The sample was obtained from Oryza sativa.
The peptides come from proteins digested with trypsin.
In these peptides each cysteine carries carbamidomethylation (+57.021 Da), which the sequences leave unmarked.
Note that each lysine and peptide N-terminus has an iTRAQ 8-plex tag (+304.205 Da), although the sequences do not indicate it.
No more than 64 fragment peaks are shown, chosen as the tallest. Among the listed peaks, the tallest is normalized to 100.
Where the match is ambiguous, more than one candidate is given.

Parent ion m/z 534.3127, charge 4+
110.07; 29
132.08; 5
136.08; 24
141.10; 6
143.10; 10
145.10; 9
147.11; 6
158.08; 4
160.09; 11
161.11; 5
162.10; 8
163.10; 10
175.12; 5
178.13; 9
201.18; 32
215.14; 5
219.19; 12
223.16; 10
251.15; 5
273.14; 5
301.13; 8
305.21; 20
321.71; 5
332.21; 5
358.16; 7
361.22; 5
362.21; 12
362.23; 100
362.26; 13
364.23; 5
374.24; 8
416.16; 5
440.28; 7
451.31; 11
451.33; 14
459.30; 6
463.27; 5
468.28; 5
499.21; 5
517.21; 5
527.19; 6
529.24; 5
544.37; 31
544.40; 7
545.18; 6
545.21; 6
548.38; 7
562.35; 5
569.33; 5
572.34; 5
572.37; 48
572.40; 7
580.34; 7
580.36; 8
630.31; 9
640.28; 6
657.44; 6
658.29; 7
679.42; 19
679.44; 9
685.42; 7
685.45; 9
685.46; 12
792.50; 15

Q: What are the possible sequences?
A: GPILLEDYHLVEK - near certain

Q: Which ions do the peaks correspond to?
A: 451.31 y1 | 580.36 y2 | 679.42 y3 | 792.50 y4 | 362.23 b1 | 572.37 b3 | 685.46 b4 | 562.35 y2-H2O | 544.37 a3 | 358.16 int LED | 529.24 int DYHL | 110.07 imm(H) | 136.08 imm(Y) | 305.21 tag ion

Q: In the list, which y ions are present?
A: y1, y2, y3 and y4.

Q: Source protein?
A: Catalase isozyme C (CATC, Q10S82), residues 38 to 50 (shared; other genes: 1).